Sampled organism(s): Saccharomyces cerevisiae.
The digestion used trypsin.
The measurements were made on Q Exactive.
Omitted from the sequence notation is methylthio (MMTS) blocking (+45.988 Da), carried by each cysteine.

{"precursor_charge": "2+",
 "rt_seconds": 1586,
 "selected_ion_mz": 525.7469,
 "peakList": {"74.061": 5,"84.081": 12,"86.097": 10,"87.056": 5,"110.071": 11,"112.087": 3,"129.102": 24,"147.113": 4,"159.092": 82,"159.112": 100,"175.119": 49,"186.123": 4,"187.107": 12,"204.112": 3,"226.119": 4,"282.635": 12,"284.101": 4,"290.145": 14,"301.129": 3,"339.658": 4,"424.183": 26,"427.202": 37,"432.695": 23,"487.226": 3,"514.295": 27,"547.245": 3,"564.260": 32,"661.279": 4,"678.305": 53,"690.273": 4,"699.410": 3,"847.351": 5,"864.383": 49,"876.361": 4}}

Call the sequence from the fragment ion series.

Neutral mass 1049.479 Da (precursor m/z 525.7469, 2+).

y ladder, starting at 19.018 for water plus a proton, read from the C-terminus:
y1 175.119: +156.101 = R
y2 290.145: +115.026 = D
y3 427.202: +137.057 = H
y4 564.260: +137.058 = H
y5 678.305: +114.045 = N
y6 864.383: +186.078 = W
End of the y ladder to MH+: 186.10 = possibly S + V

Reading from the N-terminal end, the b series starts at a proton (1.007):
b2 187.107: +186.100 = possibly S + V
b4 487.226: +300.119 = possibly H + Y, or N + W

That gives [gap 186.100]WNHHDR; these steps do not settle the rest.

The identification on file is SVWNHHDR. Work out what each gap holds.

SV accounts for the 186.100 gap (calc. 186.100).
Calculated mass 1049.479 Da; observed 1049.479 Da.

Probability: 99%
Interpreted peaks: 159.11 = a2, 159.09 = imm(W), 678.31 = y5, 175.12 = y1, 864.38 = y6, 427.20 = y3, 564.26 = y4, 424.18 = y6-NH3^2, 432.70 = y6^2, 290.15 = y2, 282.64 = y4^2, 187.11 = b2, 110.07 = imm(H), 847.35 = y6-NH3, 87.06 = imm(N), 339.66 = y5^2, 661.28 = y5-NH3, 487.23 = b4, 301.13 = int WN, 112.09 = imm(R-NH3)